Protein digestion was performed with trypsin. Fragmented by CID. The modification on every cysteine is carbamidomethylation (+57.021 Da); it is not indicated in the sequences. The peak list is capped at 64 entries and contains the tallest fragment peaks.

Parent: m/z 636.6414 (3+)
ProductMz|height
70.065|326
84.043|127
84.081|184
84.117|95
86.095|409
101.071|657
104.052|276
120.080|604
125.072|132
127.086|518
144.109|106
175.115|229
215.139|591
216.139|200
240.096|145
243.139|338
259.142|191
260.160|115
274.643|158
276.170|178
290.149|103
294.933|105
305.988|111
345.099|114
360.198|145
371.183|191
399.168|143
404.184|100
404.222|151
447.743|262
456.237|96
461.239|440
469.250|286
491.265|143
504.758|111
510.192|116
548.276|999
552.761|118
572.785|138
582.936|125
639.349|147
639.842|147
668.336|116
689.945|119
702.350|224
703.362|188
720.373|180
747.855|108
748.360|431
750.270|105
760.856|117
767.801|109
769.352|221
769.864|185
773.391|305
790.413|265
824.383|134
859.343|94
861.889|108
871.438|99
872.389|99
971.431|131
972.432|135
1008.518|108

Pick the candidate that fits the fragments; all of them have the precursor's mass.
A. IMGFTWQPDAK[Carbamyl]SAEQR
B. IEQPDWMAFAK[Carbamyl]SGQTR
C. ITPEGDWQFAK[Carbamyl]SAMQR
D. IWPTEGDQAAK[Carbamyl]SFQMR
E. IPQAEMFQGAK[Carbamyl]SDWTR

B
b and y ion matches: 0 for A, 12 for B, 1 for C, 0 for D and 1 for E.

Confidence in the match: fairly confident, 90%
Identified fragments: 70.065 [immonium P], 84.043 [immonium E-H2O], 86.095 [immonium L/I], 101.071 [immonium Q], 104.052 [immonium M], 120.080 [immonium F], 215.139 [a2], 259.142 [y2-NH3], 274.643 [y5^2], 276.170 [y2], 290.149 [AFA internal], 360.198 [y6^2], 399.168 [PDW internal], 404.222 [y3], 461.239 [y4], 469.250 [y8^2], 504.758 [y9^2], 548.276 [y5], 702.350 [y6-NH3], 760.856 [y13-NH3^2], 769.352 [b6], 773.391 [y7-NH3], 790.413 [y7], 824.383 [y14-H2O^2], 971.431 [b8], 972.432 [b8 13C], 1008.518 [y9]